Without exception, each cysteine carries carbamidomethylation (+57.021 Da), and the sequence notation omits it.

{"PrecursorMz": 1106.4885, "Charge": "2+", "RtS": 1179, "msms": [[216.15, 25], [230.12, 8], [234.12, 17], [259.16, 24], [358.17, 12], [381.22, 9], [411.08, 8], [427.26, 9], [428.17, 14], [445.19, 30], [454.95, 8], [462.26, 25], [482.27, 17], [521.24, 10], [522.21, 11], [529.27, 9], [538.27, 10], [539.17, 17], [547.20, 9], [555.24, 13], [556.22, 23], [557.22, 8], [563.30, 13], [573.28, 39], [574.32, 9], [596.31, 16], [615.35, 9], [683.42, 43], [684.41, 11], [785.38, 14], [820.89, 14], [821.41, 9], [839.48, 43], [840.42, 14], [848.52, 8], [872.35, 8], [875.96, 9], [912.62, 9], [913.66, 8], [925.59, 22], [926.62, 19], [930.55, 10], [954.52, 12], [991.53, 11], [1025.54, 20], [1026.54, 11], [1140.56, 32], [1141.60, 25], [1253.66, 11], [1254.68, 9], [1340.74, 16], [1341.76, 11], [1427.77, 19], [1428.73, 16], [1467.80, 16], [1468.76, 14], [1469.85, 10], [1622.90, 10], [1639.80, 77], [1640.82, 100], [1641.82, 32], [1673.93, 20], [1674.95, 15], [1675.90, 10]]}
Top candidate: TNNDQPDSSIDADGVSNTFSK, 99%
Modified residues: none; Intensity explained: 55%; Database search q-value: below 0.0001; Source protein: Peptidase (Nmar_0333, A9A445); Position in protein: 303-323; Species: Nitrosopumilus maritimus; Measured neutral mass: 2210.962 Da; Order not shown by the fragments: T1-N2, N3-D4, P6-D7, G14-V15, S20-K21
Assigned peaks: 234.12 y2, 381.22 y3, 482.27 y4, 596.31 y5, 683.42 y6, 839.48 y8, 954.52 y9, 1025.54 y10, 1140.56 y11, 1253.66 y12, 1340.74 y13, 1427.77 y14, 1639.80 y16, 216.15 b2, 445.19 b4, 573.28 b5, 785.38 b7, 872.35 b8, 821.41 y8-18, 427.26 b4-18, 428.17 b4-17, 555.24 b5-18, 556.22 b5-17, 557.22 b5-17 isotope, 574.32 b5 isotope, 684.41 y6 isotope, 840.42 y8 isotope, 1026.54 y10 isotope, 1141.60 y11 isotope, 1254.68 y12 isotope, 1341.76 y13 isotope, 1428.73 y14 isotope

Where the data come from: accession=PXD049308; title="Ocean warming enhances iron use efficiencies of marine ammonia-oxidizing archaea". Sample species: Nitrosopumilus maritimus SCM1. The study asks how growth temperature and iron availability interact to shape iron requirements and iron use efficiency in the marine ammonia-oxidizing archaeon Nitrosopumilus maritimus SCM1. Cultures were grown at 23, 27 and 32 °C under low-iron (250 nM) and high-iron (1.25 µM) conditions, and whole-cell proteomes were compared. The sample: strain: SCM1; material: whole cells; medium: trace metal clean medium with 1 mM ammonia. The proteins were cleaved with trypsin. MS instrument: Orbitrap Fusion. Fragment tolerance: 0.5 m/z.